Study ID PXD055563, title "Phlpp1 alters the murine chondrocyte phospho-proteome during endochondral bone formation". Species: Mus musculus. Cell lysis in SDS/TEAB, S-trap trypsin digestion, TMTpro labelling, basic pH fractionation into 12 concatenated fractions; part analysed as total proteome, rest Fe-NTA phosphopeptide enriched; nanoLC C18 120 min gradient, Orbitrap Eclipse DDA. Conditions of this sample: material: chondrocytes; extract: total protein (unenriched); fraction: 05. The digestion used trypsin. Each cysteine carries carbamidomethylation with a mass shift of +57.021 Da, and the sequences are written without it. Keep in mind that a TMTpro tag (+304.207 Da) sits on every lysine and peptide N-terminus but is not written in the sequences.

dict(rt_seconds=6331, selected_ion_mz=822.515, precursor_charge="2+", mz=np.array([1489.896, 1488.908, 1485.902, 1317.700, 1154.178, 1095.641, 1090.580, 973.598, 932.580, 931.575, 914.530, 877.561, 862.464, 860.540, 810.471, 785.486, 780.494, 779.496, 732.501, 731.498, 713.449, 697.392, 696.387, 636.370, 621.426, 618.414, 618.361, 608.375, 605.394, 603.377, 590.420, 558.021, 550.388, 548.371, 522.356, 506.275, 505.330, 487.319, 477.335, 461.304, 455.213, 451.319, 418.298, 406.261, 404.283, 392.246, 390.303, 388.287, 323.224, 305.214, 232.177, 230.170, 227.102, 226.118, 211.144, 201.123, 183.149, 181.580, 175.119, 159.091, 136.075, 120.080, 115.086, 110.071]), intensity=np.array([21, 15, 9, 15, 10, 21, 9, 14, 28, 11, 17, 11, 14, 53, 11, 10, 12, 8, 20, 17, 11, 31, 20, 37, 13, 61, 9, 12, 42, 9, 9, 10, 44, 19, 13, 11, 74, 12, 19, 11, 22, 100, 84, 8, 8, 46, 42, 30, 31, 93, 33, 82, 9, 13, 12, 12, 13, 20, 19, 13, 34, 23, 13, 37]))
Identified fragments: 451.319 y1; 305.214 tag ion; 505.330 b2; 618.414 b3; 860.540 b5; 392.246 b1; 550.388 y2; 136.075 immonium Y; 477.335 a2; 731.498 b4; 487.319 b2-H2O; 713.449 y3; 931.575 b6; 590.420 a3
Suggested sequence: SLLLEAYVK
Estimated confidence: 0.99
Other possibilities: none
PTMs: only the fixed ones | Molecular formula: C65[13C]14H132N12[15N]4O20 | Calculated monoisotopic mass: 1643.0155 Da | Share of listed intensity explained: 37% | Bond coverage: 8 of 8 | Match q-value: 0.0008 | Organism: Mus musculus | Order taken from the database: none
Probable co-eluting peptide: IYDILGDDGPQPPSAAVK, charge 3, m/z 822.12; its peaks: 621.426 y3; 696.387 b3; 779.496 y5; 973.598 y7